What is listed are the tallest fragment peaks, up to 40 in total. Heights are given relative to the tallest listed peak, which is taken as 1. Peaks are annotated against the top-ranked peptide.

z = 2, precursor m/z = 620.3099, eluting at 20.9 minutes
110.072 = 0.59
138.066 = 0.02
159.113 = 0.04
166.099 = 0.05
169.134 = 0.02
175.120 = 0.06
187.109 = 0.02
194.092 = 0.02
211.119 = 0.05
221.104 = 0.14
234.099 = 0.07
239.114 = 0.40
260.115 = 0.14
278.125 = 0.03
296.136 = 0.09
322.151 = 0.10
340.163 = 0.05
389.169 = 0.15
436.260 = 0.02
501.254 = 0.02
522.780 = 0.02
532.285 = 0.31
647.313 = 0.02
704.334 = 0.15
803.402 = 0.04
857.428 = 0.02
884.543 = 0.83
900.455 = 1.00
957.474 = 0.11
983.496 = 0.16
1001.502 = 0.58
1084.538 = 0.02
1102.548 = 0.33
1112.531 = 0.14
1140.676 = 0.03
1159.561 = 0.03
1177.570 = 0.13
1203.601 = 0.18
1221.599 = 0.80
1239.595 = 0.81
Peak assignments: Imm-H = 110.072 | y1 = 175.120 | a2 = 211.119 | b2-H2O = 221.104 | b2 = 239.114 | b3-H2O = 322.151 | b3 = 340.163 | y11 2+ = 501.254 | y6 = 532.285 | y7 = 647.313 | y8 = 704.334 | y9 = 803.402 | y10 = 900.455 | y11-H2O = 983.496 | y11 = 1001.502 | y12-H2O = 1084.538 | y12 = 1102.548
Shortlist:
- HTTPVGDGAAGTR, 99%
Error: +3.9 ppm
Intensity explained: 52%
Backbone bonds with an ion: 8 of 12
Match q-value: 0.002
Protein's organism: Homo sapiens
Stretches of unproven order: G8-T12

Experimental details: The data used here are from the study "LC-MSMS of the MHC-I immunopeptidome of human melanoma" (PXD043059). The sample was sourced from Homo sapiens. The sample: extract: MHC class I immunoprecipitated peptides. The peptides were analyzed without enzymatic digestion. Mass spectrometer: orbitrap.